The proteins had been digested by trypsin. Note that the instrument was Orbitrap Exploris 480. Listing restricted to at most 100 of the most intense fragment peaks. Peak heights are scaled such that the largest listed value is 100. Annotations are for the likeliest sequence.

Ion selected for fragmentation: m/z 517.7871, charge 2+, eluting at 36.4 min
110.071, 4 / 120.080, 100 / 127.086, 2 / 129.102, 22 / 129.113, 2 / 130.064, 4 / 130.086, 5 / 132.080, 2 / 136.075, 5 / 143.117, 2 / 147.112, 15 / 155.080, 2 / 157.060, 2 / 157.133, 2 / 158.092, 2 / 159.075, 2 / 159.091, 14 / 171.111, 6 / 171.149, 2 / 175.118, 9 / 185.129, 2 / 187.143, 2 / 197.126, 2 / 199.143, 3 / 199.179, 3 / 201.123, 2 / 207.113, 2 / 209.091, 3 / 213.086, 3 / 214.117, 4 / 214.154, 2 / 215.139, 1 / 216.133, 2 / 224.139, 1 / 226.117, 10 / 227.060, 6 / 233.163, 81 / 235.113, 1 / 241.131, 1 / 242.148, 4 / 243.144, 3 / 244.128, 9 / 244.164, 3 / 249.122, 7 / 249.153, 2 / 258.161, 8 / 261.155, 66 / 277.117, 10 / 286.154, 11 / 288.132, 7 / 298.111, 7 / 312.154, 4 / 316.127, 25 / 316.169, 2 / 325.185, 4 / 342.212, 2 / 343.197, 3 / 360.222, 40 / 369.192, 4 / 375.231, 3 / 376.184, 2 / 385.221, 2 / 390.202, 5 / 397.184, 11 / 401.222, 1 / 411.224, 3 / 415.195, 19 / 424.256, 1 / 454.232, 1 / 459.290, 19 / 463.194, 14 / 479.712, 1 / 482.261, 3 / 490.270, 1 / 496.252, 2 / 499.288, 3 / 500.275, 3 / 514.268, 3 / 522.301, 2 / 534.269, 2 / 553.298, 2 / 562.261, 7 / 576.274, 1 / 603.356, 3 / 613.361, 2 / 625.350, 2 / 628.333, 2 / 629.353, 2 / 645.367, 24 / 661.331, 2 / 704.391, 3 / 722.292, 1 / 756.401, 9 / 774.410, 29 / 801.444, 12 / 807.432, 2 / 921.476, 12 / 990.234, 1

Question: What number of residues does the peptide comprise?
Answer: Peptide length = 8 residues.

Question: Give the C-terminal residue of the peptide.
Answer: That is lysine (K).

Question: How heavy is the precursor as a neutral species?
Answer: Take the m/z, subtract 1.00728, multiply what remains by 2, and you get 1033.560 Da.

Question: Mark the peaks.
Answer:
| m/z | ion |
|---|---|
| 120.080 | F immonium |
| 233.163 | a2 |
| 261.155 | b2 |
| 360.222 | y3 |
| 774.410 | b6 |
| 316.127 | internal EW |
| 645.367 | y5 |
| 129.102 | y1-H2O |
| 459.290 | y4 |
| 415.195 | internal EWV |
| 147.112 | y1 |
| 463.194 | internal FEW |
| 159.091 | W immonium |
| 921.476 | y7 |
| 286.154 | internal WV |
| 397.184 | internal EWV-H2O |
| 277.117 | internal FE |
| 244.128 | y2-NH3 |
| 756.401 | b6-H2O |
| 562.261 | internal FEWV |
| 249.122 | internal FE-CO |
| 288.132 | internal EW-CO |
| 130.086 | y1-NH3 |
| 390.202 | b3 |
| 214.117 | internal VN |
| 343.197 | y3-NH3 |
| 243.144 | b2-H2O |
| 199.143 | internal VV |
| 385.221 | internal WVV |
| 342.212 | y3-H2O |
| 171.149 | internal VV-CO |
| 628.333 | y5-NH3 |
| 576.274 | b4 |

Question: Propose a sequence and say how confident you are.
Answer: LFEWVVNK
Probability correct: 99%

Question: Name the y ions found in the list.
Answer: y1, y3, y4, y5 and y7.

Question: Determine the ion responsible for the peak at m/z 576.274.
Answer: m/z 576.274 corresponds to b4, i.e. the first 4 residues (LFEW), charge 1+.